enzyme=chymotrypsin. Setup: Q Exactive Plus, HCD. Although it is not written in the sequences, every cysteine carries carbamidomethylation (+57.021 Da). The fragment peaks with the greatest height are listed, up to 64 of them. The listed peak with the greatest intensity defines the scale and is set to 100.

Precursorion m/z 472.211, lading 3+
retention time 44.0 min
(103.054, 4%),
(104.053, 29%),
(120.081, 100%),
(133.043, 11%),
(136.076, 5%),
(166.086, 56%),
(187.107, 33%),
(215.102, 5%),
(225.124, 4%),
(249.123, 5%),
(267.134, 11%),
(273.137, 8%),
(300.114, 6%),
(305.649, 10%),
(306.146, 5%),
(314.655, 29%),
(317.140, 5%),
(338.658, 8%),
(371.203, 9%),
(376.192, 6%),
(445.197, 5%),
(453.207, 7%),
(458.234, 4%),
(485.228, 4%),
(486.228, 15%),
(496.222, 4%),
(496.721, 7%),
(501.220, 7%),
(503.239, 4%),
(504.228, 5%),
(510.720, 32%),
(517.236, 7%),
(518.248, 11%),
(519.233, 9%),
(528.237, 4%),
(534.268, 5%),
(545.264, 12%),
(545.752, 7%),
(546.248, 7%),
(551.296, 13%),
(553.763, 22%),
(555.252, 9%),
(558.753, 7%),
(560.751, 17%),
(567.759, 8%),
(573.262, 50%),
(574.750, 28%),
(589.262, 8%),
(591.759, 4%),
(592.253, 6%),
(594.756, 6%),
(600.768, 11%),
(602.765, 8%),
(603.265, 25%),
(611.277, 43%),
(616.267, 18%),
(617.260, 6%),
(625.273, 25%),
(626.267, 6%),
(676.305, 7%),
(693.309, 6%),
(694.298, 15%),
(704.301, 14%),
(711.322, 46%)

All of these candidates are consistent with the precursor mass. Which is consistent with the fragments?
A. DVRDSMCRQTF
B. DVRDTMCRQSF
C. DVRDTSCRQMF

A, DVRDSMCRQTF. b and y ions matched: 13 for A, 6 for B and 6 for C.

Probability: 99%
Assigned peaks:
* 120.081 = Imm-F
* 166.086 = y1
* 573.262 = b5
* 711.322 = y5
* 187.107 = a2
* 510.720 = b8 2+
* 104.053 = Imm-M
* 574.750 = b9 2+
* 625.273 = b10 2+
* 616.267 = b10-H2O 2+
* 694.298 = y5-NH3
* 486.228 = b4
* 704.301 = b6
* 551.296 = y4
* 545.264 = a5
* 133.043 = Imm-C(cam)
* 600.768 = y9 2+
* 267.134 = y2
* 371.203 = b3
* 555.252 = b5-H2O
* 546.248 = CRQT internal
* 676.305 = a6
* 592.253 = y9-NH3 2+
* 693.309 = y5-H2O
* 215.102 = b2
* 317.140 = CR internal
* 249.123 = y2-H2O
* 534.268 = y4-NH3
* 445.197 = CRQ internal
* 458.234 = a4
* 591.759 = y9-H2O 2+